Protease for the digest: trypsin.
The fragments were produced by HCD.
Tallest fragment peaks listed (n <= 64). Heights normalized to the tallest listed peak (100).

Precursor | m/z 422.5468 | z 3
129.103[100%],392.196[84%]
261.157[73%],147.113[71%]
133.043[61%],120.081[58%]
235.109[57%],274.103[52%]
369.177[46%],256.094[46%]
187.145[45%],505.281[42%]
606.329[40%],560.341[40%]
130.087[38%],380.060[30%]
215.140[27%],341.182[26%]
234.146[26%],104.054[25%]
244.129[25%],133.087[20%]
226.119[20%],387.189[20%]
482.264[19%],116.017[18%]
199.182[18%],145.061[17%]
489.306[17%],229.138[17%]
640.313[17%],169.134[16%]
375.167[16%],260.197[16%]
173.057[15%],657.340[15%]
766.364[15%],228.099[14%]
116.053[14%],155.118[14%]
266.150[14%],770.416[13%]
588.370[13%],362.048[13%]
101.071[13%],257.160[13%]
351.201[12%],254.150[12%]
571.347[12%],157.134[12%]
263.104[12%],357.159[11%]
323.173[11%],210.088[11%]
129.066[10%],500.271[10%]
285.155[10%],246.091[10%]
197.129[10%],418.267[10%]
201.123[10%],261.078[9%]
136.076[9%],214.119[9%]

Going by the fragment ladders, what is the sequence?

Given a precursor m/z of 422.5468 and a charge of 3+, the neutral mass equals 1264.619 Da.

Stepping through the y ions from the C-terminus, beginning from water plus a proton (19.018):
y1 147.113: +128.095 = K
y2 261.157: +114.044 = N
y3 392.196: +131.039 = M
y4 505.281: +113.085 = L/I
y5 606.329: +101.048 = T
y6 766.364: +160.035 = C(+57.02)
Between the last y ion and the whole peptide (MH+): 499.26 = a stretch of undetermined residues

From the N-terminus, the b series, with one proton (1.007) as its origin:
b2 173.057: +172.050 = a gap that fits D + G (order open)
b3 274.103: +101.046 = T
b4 387.189: +113.086 = L/I
b5 500.271: +113.082 = L/I

What the steps support is [gap 172.050]TLLC[+57.0215]TLMNK; they leave the rest open. L = Leu or Ile.

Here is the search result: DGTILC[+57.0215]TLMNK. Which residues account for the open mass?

172.050: DG, 172.048 by calculation
The whole peptide comes to 1264.616 Da, against 1264.619 measured.

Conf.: 0.99
Peak labels:
m/z 129.10: y1-H2O
m/z 392.20: y3
m/z 261.16: y2
m/z 147.11: y1
m/z 133.04: Imm-C(cam)
m/z 274.10: b3
m/z 369.18: b4-H2O
m/z 256.09: b3-H2O
m/z 187.15: TI-CO internal
m/z 505.28: y4
m/z 606.33: y5
m/z 130.09: y1-NH3
m/z 215.14: TI internal
m/z 104.05: Imm-M
m/z 244.13: y2-NH3
m/z 387.19: b4
m/z 482.26: b5-H2O
m/z 145.06: a2
m/z 375.17: y3-NH3
m/z 173.06: b2
m/z 766.36: y6
m/z 500.27: b5
m/z 246.09: MN internal
m/z 197.13: TI-H2O internal